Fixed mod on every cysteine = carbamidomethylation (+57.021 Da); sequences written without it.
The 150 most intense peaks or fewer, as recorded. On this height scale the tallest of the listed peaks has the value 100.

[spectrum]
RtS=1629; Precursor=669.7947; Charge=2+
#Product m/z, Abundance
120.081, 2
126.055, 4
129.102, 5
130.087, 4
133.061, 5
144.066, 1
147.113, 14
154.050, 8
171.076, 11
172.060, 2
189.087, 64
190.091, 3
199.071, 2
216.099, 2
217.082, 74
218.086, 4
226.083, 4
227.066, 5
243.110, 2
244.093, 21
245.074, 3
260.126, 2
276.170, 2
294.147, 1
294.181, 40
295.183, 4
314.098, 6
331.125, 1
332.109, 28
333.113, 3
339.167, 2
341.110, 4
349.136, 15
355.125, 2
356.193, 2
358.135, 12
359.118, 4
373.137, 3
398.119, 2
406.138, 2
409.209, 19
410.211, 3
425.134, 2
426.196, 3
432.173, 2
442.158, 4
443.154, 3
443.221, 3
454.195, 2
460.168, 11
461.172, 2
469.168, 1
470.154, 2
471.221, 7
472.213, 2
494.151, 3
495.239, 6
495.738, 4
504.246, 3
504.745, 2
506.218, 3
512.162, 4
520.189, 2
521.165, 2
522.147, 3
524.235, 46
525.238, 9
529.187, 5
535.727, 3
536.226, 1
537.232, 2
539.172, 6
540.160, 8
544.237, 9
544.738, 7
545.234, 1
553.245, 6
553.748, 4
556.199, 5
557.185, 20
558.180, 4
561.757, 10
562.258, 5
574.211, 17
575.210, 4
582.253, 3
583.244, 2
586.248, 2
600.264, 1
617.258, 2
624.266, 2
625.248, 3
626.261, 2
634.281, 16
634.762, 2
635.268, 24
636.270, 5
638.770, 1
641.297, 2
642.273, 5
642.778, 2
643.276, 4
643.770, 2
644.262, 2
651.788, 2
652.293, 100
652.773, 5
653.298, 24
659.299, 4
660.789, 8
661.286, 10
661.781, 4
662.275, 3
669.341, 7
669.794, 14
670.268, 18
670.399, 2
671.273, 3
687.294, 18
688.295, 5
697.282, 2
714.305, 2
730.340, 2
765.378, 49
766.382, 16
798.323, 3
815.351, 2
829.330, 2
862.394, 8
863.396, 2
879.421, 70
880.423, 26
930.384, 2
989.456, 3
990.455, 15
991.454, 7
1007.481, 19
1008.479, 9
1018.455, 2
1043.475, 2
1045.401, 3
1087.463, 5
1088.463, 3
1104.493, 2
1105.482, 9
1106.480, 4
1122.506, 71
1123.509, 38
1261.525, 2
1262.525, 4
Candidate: SEDQNIQDDFK
Est. probability: 0.99
Formula: C55H83N15O24
Matched intensity: 80%
Residues whose order the peaks leave open: S1-E2
Ions assigned: 652.29 is y5; 217.08 is b2; 1122.51 is y9; 879.42 is y7; 189.09 is a2; 765.38 is y6; 524.24 is y4; 294.18 is y2; 1123.51 is y9 isotope; 332.11 is b3; 880.42 is y7 isotope; 635.27 is y5-NH3; 653.30 is y5 isotope; 244.09 is int(DQ); 557.19 is b5-NH3; 1007.48 is y8; 409.21 is y3; 687.29 is b6; 574.21 is b5; 766.38 is y6 isotope; 634.28 is y5-H2O; 990.46 is y8-NH3; 669.79 is precursor++; 147.11 is y1; 358.14 is int(DQN); 460.17 is b4; 661.29 is precursor-NH3++; 561.76 is y9++; 1105.48 is y9-NH3; 525.24 is y4 isotope; 1008.48 is y8 isotope; 660.79 is precursor-H2O++; 862.39 is y7-NH3; 471.22 is int(DQNI); 991.45 is y8-NH3 isotope; 495.24 is y8-H2O++; 314.10 is b3-H2O; 553.25 is y9-NH3++; 562.26 is y9++ isotope; 129.10 is y1-H2O; 556.20 is b5-H2O; 688.30 is b6 isotope; 636.27 is y5-NH3 isotope; 130.09 is y1-NH3; 218.09 is b2 isotope; 295.18 is y2 isotope; 1106.48 is y9-NH3 isotope; 442.16 is b4-H2O; 659.30 is a6; 575.21 is b5 isotope; 359.12 is int(QDD); 553.75 is y9-NH3++ isotope; 495.74 is y8-H2O++ isotope; 190.09 is a2 isotope; 504.25 is y8++; 410.21 is y3 isotope; 798.32 is b7-NH3; 333.11 is b3 isotope; 373.14 is int(EDQ); 1045.40 is b9; 243.11 is int(QN); 355.13 is int(EDQ-H2O); 120.08 is imm(F); 1104.49 is y9-H2O; 432.17 is a4; 199.07 is b2-H2O; 815.35 is b7; 863.40 is y7-NH3 isotope; 356.19 is int(QNI); 461.17 is b4 isotope; 276.17 is y2-H2O; 216.10 is int(DQ-CO); 930.38 is b8; 504.75 is y8++ isotope

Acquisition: Sample conditions: run type: standard. Acquired with HCD fragmentation. Source: synthetic peptides.